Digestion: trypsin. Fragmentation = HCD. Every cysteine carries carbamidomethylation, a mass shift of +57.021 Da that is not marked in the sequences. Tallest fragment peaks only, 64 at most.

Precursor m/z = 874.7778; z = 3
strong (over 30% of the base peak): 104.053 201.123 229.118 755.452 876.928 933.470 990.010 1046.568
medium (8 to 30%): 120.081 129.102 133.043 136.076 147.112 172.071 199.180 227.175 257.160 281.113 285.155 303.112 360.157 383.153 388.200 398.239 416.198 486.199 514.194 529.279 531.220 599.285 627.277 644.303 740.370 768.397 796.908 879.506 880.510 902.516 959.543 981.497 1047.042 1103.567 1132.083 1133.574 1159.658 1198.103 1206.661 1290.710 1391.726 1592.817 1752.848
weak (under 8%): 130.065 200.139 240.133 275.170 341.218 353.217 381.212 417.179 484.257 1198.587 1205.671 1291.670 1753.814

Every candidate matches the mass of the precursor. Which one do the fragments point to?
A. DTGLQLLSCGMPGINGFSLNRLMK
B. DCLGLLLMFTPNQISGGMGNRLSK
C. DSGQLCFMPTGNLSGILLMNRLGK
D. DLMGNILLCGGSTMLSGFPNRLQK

D
b and y ions that find a matching peak: 1 for A, 1 for B, 1 for C and 23 for D.

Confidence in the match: confident
Peak labels: [(201.12, "a2"), (990.01, "y18 2+"), (229.12, "b2"), (876.93, "y16 2+"), (933.47, "y17 2+"), (755.45, "y6"), (1046.57, "y9"), (104.05, "immonium M"), (1132.08, "y21 2+"), (303.11, "internal MGN"), (644.30, "b6"), (1159.66, "y10"), (796.91, "y15 2+"), (959.54, "y8"), (514.19, "b5-NH3"), (285.16, "internal GNI"), (531.22, "b5"), (120.08, "immonium F"), (129.10, "y1-H2O"), (1290.71, "y11"), (1592.82, "y15"), (227.18, "internal IL"), (416.20, "internal LMGN"), (1752.85, "y16"), (199.18, "internal IL-CO"), (147.11, "y1"), (360.16, "b3"), (1391.73, "y12"), (133.04, "immonium C(cam)"), (398.24, "internal GNIL"), (627.28, "b6-NH3"), (740.37, "b7-NH3"), (902.52, "y7"), (257.16, "y2-H2O"), (172.07, "internal GN"), (768.40, "y14 2+"), (1103.57, "y20 2+"), (981.50, "y18-NH3 2+"), (417.18, "b4"), (341.22, "internal NIL"), (275.17, "y2")]